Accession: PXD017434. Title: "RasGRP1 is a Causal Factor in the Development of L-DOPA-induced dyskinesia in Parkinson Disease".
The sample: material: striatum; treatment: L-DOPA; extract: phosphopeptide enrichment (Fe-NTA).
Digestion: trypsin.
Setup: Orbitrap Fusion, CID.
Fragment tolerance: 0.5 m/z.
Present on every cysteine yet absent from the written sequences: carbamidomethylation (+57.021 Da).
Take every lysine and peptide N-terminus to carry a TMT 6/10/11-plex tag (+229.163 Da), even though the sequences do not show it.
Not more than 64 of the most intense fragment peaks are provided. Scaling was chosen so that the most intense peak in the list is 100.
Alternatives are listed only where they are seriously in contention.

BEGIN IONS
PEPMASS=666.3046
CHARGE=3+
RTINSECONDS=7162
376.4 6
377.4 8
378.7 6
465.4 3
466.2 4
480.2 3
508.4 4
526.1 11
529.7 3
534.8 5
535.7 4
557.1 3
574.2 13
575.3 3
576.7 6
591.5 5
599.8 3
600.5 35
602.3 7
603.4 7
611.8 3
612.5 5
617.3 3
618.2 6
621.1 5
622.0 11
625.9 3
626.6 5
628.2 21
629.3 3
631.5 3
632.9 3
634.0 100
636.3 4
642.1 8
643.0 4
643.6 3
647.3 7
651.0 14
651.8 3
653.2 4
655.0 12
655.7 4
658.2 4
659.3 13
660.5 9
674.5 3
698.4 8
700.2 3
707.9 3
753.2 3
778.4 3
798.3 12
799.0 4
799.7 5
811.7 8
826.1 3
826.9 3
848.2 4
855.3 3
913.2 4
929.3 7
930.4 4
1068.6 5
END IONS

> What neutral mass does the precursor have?
1995.892 Da. Working: subtract the proton mass 1.00728 from the m/z, then multiply by 3.

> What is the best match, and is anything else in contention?
FPQGPPSQMGS[+79.9663]PMGNR
Match confidence: firm

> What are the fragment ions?
b8-H2O 2+ 526.1, y5 574.2, y5 isotope 575.3, b9 2+ 600.5, b3 602.3, precursor-H3PO4 3+ 634.0, b4 659.3, y7 798.3, y8 929.3, y8 isotope 930.4, b8 1068.6